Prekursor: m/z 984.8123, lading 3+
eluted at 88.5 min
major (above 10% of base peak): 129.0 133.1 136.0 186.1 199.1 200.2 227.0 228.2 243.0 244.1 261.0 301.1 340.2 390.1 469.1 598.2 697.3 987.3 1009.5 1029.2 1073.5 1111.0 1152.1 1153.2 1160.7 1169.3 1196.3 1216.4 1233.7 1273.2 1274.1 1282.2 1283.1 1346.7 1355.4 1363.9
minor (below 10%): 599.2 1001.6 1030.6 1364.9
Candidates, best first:
- ILYPELEEVKALDDTDRGAGGFGSTGQN [high]
Modified residues: none
Calculated monoisotopic mass: 2951.4149 Da
Mass error: +0.1 ppm
Bond coverage: 7 of 27
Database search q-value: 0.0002
Measured neutral mass: 2951.415 Da
Identified fragments:
133.1  y1
136.0  imm Y
199.1  a2
227.0  b2
243.0  y2-18
244.1  y2-17 or b4^2+
261.0  y2
301.1  y3-17
390.1  b3
598.2  b5-18
987.3  b8
1169.3  y23^2+
1233.7  y24^2+
1273.2  y25-18^2+
1282.2  y25^2+
1346.7  b26^2+
1363.9  y26^2+

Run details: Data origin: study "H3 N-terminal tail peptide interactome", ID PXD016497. The sample was prepared from Xenopus laevis. Conditions of this sample: material: egg extract; extract: biotinylated H3.3 N-terminal tail peptide pull-down, streptavidin beads. The sample was digested using trypsin. The peptide ions were fragmented by HCD; the mass spectrometer was Orbitrap Fusion. MS2 resolution: low (0.5 m/z tolerance).